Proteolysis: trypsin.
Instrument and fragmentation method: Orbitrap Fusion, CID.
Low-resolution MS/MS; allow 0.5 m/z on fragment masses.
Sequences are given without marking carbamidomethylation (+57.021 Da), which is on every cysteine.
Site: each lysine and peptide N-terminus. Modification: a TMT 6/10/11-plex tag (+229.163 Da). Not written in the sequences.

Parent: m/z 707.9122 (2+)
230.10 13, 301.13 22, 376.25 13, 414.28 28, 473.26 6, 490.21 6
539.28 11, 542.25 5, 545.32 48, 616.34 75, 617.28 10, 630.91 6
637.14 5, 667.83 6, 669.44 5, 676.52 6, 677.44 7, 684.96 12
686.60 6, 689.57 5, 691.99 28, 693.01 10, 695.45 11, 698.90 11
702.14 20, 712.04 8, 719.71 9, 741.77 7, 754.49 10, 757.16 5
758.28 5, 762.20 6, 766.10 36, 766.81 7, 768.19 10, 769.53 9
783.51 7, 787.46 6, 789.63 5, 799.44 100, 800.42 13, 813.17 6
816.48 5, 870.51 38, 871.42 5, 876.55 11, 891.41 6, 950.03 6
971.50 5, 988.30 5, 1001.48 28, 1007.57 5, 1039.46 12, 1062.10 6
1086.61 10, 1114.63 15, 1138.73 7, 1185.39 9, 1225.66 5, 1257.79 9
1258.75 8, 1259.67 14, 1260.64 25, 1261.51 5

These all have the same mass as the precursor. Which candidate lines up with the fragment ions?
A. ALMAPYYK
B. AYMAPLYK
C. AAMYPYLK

ALMAPYYK, option A. For the b and y ions, the match counts are 13 for A, 6 for B and 4 for C.

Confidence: 99%
Ions assigned: 301.13 -> b1 | 376.25 -> y1 | 414.28 -> b2 | 539.28 -> y2 | 545.32 -> b3 | 616.34 -> b4 | 617.28 -> b4 13C | 695.45 -> b5-H2O | 698.90 -> prec-H2O^2 | 799.44 -> y4 | 800.42 -> y4 13C | 870.51 -> y5 | 871.42 -> y5 13C | 876.55 -> b6 | 1001.48 -> y6 | 1039.46 -> b7 | 1114.63 -> y7